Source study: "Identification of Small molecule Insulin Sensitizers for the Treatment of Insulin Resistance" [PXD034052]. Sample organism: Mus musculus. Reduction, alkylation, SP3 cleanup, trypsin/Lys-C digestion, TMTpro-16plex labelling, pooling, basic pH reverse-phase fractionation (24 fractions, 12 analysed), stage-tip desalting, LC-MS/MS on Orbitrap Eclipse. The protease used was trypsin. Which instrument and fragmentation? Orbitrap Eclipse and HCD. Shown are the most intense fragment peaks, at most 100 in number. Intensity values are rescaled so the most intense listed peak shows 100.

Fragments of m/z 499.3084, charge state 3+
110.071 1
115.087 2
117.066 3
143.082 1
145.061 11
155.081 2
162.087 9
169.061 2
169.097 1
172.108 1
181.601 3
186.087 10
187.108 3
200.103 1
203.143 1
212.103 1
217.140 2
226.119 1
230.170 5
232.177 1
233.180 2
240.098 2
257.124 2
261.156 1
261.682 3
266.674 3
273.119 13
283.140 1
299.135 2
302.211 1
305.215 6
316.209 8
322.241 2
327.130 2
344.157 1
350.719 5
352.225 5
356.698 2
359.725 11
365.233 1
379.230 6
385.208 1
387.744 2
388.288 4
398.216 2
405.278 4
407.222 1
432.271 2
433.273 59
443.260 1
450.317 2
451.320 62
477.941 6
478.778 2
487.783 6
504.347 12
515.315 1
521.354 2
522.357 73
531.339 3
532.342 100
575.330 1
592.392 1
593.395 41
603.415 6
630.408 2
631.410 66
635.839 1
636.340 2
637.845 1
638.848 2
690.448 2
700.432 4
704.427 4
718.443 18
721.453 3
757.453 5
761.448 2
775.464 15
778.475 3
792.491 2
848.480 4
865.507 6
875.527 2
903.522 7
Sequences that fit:
1) [TMTpro]-QVVSGQAAK[TMTpro] (prob. 0.99)
Modifications: a TMTpro tag on the N-terminus and a TMTpro tag on K9 | Formula: C53[13C]14H116N14[15N]4O19 | Mass error: +1.2 ppm | Share of listed intensity explained: 81% | Cleavages seen: 8 of 8 | Source protein: Microtubule-associated protein 6 (Map6, Q7TSJ2) | Position in protein: 530-538 | Observed mass: 1494.903 Da
Peak labels: internal AA-28 at 115.087, internal SG-28 at 117.066, internal AA at 143.082, internal SG at 145.061, internal VS-18 at 169.097, internal QA-28 at 172.108, internal GQ at 186.087, internal VS at 187.108, internal QA at 200.103, internal GQA at 257.124, y2^2 at 261.682, internal SGQ at 273.119, whole tag at 305.215, internal SGQA at 344.157, a1 at 405.278, b1 at 433.273, y1 at 451.320, a2 at 504.347, b2-17 at 515.315, y2 at 522.357, b2 at 532.342, y3 at 593.395, a3 at 603.415, b3 at 631.410, a4 at 690.448, b4-18 at 700.432, y4-17 at 704.427, b4 at 718.443, y4 at 721.453, b5-18 at 757.453, y5-17 at 761.448, b5 at 775.464, y5 at 778.475, y6-17 at 848.480, y6 at 865.507, a6 at 875.527, b6 at 903.522